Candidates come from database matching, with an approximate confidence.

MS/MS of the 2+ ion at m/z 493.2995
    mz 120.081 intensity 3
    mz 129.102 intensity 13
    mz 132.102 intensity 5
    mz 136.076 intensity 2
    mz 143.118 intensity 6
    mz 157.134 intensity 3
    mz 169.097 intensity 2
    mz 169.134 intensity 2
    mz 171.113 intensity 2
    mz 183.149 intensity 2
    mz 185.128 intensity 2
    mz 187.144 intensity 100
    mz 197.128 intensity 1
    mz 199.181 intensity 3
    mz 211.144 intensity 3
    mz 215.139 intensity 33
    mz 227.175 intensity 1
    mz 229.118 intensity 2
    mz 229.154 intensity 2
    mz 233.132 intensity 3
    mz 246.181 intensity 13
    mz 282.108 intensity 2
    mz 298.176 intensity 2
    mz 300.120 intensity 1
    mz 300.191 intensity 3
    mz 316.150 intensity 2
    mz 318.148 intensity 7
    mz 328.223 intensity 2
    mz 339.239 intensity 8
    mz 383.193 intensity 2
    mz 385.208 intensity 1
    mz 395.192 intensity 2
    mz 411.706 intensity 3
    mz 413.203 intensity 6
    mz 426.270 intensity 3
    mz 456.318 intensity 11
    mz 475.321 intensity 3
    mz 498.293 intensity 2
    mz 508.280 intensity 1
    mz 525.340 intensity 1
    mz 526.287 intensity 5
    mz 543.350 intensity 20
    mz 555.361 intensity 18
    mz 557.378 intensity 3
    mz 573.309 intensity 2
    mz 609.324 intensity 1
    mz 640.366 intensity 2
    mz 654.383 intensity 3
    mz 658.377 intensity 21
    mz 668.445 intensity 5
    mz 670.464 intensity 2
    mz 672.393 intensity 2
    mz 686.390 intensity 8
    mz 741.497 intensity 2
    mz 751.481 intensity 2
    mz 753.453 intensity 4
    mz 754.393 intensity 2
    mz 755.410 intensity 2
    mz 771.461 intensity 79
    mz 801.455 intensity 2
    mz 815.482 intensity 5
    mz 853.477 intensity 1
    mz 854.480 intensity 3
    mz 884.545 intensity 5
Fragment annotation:
* 183.149 = internal-PI-CO
* 187.144 = a2
* 197.128 = b2-H2O
* 199.181 = internal-LL-CO
* 211.144 = internal-PI
* 215.139 = b2
* 227.175 = internal-LL
* 229.118 = internal-LD
* 229.154 = y2-NH3
* 246.181 = y2
* 282.108 = internal-DSP-H2O
* 298.176 = internal-SPI
* 300.120 = internal-DSP
* 316.150 = internal-LDS
* 328.223 = b3
* 339.239 = internal-PIK
* 413.203 = internal-LDSP
* 426.270 = internal-SPIK
* 456.318 = y4
* 525.340 = y5-H2O
* 543.350 = y5
* 609.324 = b6-H2O
* 640.366 = y6-H2O
* 658.377 = y6
* 753.453 = y7-H2O
* 771.461 = y7
* 884.545 = y8
Proposed sequence: TLLDSPIKV
Confidence in the match: 99%
Formula: C45H80N10O14; Calculated mass: 984.5855 Da; Precursor mass error: -1.1 ppm; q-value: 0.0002; Protein match: Apolipoprotein B-100 (APOB, P04114); Organism: Homo sapiens; Measured neutral mass: 984.584 Da
Another precursor seems to contribute: ALMKEIPAL [z=2] - y1 132.102, b2 185.128, y3 300.191, b5 573.309, b6 686.390, y7 801.455, b8 854.480

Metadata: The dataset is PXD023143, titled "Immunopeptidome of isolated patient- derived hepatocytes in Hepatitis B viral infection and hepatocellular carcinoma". The biological source of the sample is Homo sapiens. Sample details: extract: HLA-I bound peptides (immunoprecipitation). These peptides were analyzed without prior protease digestion. Mass spectrometer Orbitrap Fusion Lumos, fragmentation HCD.